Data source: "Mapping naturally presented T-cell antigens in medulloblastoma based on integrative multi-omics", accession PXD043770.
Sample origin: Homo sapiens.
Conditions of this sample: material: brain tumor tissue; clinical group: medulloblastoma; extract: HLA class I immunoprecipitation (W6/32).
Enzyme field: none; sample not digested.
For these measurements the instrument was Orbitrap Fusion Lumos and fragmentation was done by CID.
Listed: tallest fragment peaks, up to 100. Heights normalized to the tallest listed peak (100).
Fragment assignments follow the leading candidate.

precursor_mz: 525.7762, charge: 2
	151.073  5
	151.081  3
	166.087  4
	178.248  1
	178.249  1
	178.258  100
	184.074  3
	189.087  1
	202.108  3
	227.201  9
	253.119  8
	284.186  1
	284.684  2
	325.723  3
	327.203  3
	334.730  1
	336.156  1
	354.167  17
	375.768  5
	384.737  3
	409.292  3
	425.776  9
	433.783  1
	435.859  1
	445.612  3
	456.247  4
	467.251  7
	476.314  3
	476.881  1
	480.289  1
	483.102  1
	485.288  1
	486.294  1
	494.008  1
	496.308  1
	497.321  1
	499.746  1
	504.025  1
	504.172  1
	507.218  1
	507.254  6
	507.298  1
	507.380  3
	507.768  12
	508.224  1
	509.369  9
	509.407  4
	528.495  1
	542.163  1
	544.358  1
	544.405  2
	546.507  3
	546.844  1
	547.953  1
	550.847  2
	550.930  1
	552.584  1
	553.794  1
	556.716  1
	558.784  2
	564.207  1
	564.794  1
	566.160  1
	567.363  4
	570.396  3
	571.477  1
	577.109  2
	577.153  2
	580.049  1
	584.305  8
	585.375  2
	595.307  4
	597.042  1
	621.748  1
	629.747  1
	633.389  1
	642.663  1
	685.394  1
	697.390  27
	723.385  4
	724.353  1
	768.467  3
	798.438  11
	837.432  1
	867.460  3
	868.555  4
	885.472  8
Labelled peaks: 166.087 [y1]; 253.119 [y2]; 327.203 [b3]; 336.156 [y3-18]; 354.167 [y3]; 456.247 [b4]; 467.251 [y4]; 584.305 [b5]; 595.307 [y5]; 697.390 [b6]; 724.353 [y6]; 798.438 [b7]; 837.432 [y7]; 867.460 [b8-18]; 885.472 [b8]
Best match: NVLEQITSF, confident, 98%
Chemical formula: C47H75N11O16; Matched intensity: 28%; Bond coverage: 7 of 8; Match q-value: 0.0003; Neutral mass: 1049.538 Da